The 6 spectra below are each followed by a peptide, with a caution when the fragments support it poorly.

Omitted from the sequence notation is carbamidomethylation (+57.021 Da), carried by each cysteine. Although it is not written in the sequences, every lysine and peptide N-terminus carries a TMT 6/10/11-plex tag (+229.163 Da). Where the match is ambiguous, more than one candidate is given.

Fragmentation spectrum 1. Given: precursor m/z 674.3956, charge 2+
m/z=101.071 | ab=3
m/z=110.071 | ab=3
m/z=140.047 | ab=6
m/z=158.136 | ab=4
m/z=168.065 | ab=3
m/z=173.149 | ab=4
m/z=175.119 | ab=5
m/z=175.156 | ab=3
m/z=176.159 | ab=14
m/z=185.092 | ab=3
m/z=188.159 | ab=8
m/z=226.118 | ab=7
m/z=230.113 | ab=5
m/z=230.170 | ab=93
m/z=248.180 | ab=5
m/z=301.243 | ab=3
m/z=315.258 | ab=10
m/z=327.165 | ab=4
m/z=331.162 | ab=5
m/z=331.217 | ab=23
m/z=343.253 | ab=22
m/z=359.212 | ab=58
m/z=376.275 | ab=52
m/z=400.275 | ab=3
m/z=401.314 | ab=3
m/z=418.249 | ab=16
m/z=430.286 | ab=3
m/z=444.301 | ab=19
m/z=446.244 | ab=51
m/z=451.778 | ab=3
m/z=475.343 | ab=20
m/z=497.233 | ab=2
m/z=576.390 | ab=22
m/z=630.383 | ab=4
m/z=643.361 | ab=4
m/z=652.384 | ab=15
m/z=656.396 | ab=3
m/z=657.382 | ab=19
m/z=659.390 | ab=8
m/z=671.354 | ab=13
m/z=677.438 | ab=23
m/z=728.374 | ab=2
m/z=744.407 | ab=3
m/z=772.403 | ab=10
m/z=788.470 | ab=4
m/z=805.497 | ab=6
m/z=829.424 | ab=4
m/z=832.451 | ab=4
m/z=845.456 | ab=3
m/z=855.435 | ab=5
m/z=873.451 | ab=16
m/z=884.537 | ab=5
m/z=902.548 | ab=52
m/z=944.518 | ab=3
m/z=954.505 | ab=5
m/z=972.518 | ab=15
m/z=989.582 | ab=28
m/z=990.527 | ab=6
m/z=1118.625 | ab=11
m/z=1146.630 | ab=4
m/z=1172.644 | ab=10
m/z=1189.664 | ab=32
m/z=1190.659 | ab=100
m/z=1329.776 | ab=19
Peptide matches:
* ESPQTTVK [98%]
Peak assignments: y1 at 376.275, y2 at 475.343, y3 at 576.390, y4 at 677.438, y5 at 805.497, y6 at 902.548, y6++ at 451.778, y7 at 989.582, b1 at 359.212, b2 at 446.244, b4 at 671.354, b5 at 772.403, b6 at 873.451, b7 at 972.518, y5-NH3 at 788.470, y6-H2O at 884.537, b6-H2O at 855.435, b7-H2O at 954.505, a1 at 331.217, a2 at 418.249, a4 at 643.361, a5 at 744.407, a6 at 845.456, a7 at 944.518, SP internal at 185.092, PQ internal at 226.118, QT internal at 230.113, PQT internal at 327.165, QTT internal at 331.162, imm. Q at 101.071, whole tag at 230.170

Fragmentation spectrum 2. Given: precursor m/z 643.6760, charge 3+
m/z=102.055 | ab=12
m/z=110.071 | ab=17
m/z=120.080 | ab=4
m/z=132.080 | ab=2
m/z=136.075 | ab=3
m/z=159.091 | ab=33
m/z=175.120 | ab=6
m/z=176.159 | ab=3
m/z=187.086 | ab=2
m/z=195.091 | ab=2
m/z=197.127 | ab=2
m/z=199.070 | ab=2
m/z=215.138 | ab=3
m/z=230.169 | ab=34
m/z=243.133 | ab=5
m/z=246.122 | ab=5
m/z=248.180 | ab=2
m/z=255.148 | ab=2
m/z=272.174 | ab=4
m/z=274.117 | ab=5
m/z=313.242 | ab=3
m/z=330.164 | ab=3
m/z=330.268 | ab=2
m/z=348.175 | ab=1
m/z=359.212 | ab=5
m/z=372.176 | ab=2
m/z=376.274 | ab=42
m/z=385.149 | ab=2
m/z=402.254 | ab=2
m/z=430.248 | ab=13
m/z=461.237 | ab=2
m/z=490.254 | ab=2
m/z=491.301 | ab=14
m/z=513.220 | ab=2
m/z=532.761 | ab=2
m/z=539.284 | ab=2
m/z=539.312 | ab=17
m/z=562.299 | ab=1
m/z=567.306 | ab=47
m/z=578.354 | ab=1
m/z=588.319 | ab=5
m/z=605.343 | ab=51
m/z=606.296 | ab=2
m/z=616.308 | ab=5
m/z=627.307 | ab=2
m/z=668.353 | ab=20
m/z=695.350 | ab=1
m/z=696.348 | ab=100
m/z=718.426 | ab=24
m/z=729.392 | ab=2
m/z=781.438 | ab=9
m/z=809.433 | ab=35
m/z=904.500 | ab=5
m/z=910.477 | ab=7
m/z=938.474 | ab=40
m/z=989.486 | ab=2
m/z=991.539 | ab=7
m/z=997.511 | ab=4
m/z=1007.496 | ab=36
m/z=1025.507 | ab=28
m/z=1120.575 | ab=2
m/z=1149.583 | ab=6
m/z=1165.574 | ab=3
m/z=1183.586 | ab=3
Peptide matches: unknown

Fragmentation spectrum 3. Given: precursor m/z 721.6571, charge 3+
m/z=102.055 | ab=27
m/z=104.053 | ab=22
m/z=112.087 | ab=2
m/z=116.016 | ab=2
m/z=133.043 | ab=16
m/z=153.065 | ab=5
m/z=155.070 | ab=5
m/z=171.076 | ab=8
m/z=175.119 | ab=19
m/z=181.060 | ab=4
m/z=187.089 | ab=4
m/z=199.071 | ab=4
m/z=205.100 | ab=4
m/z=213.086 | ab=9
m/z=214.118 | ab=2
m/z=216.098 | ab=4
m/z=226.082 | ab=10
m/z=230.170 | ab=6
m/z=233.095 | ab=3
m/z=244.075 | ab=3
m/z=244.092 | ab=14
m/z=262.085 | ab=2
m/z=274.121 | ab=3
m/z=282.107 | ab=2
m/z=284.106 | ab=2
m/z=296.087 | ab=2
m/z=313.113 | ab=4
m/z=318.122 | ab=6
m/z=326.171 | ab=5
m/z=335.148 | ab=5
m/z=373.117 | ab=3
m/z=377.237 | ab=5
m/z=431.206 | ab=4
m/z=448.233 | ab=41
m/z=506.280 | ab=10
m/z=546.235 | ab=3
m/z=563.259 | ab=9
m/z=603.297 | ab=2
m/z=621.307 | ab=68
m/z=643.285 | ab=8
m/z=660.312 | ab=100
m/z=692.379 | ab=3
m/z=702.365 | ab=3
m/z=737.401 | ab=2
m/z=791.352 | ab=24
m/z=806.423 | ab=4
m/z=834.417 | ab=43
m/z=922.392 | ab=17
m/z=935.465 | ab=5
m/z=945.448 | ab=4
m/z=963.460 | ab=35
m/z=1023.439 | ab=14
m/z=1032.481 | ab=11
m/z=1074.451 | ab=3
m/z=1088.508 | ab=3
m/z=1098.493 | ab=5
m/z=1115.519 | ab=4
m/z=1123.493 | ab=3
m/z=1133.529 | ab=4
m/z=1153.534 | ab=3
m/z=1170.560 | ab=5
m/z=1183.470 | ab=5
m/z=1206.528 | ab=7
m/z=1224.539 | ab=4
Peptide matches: unknown

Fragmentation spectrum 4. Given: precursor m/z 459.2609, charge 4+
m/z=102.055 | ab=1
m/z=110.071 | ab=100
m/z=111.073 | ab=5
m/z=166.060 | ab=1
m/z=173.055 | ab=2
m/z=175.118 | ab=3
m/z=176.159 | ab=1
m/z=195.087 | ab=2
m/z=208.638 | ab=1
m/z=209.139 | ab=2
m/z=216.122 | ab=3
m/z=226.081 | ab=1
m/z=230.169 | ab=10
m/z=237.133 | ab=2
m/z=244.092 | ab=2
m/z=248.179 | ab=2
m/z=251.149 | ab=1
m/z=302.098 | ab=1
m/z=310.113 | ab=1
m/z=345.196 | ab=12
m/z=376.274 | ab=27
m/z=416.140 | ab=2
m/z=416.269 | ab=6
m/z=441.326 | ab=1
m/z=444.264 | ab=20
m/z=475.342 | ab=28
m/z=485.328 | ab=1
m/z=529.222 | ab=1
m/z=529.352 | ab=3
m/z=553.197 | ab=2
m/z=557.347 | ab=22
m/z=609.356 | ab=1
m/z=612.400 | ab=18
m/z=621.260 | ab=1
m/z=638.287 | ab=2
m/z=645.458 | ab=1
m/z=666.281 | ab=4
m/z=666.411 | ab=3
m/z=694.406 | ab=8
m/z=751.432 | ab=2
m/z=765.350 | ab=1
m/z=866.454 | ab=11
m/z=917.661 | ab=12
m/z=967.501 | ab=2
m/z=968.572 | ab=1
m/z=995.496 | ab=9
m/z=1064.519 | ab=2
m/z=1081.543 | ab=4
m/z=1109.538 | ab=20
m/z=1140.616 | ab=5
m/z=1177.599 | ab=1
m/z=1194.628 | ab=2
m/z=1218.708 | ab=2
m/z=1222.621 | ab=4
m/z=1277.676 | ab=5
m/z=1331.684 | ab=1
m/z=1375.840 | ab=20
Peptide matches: no peptide assigned

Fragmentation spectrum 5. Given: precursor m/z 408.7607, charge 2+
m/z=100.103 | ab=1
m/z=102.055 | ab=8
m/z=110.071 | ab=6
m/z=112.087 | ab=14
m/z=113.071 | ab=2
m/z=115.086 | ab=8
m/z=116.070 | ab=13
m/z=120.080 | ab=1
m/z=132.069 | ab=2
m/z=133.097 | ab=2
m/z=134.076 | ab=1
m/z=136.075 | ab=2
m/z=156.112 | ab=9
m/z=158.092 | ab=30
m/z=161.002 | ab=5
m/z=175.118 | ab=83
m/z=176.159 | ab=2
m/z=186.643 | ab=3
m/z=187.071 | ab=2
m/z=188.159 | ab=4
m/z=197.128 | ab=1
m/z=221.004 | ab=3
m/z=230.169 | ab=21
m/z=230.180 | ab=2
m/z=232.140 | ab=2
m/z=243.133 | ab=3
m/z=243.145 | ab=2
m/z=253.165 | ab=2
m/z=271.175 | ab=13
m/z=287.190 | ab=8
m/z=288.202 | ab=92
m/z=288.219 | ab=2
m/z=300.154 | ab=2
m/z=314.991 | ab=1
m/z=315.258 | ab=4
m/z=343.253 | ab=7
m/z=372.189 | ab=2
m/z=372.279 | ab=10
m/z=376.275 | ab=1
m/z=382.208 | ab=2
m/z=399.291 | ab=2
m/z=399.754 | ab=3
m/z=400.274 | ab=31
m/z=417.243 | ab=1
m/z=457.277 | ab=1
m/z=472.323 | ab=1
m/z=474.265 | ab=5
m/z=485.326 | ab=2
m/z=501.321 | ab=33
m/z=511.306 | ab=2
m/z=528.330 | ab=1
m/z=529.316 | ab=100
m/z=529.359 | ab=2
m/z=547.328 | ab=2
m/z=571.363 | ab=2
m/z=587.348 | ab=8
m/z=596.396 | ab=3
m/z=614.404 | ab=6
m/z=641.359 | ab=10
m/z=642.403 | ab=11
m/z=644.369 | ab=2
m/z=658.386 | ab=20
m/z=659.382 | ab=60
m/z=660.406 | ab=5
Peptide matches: no reliable match

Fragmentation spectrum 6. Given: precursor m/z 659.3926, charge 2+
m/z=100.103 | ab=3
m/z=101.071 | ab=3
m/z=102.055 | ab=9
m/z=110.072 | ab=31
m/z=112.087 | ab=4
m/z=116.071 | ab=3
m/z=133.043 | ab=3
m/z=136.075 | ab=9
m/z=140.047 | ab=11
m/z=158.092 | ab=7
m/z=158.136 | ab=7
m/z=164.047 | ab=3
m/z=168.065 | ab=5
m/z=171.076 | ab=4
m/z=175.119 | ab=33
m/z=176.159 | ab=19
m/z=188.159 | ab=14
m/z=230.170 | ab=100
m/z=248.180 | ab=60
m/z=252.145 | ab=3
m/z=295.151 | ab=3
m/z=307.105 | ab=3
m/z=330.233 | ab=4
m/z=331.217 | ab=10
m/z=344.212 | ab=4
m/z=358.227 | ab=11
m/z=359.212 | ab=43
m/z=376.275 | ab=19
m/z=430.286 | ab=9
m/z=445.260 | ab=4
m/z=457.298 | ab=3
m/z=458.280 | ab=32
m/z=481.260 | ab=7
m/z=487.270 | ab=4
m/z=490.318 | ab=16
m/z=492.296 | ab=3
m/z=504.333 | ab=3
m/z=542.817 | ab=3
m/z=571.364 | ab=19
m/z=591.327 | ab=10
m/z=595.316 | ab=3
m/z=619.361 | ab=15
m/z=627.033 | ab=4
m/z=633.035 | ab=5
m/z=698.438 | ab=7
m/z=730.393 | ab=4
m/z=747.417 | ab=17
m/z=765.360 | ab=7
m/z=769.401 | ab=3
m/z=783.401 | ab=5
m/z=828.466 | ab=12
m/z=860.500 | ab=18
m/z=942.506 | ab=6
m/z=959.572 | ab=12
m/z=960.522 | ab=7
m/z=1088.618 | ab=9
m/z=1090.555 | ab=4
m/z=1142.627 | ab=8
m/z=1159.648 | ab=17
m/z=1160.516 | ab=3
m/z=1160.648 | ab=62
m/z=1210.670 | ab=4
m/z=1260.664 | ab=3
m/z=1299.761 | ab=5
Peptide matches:
* EVIQENK [95%]
Peak assignments: y1 at 376.275, y2 at 490.318, y3 at 619.361, y4 at 747.417, y5 at 860.500, y6 at 959.572, b1 at 359.212, b2 at 458.280, b3 at 571.364, b5 at 828.466, b6 at 942.506, y4-NH3 at 730.393, a1 at 331.217, a2 at 430.286, imm. Q at 101.071, imm. E at 102.055, whole tag at 230.170

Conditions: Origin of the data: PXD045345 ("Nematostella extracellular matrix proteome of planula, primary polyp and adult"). Biological source: Nematostella vectensis. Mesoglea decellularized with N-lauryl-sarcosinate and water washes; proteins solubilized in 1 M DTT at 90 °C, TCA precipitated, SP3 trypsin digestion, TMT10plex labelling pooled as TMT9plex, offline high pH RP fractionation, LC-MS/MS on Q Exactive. The proteins underwent trypsin digestion. Instrument: Q Exactive.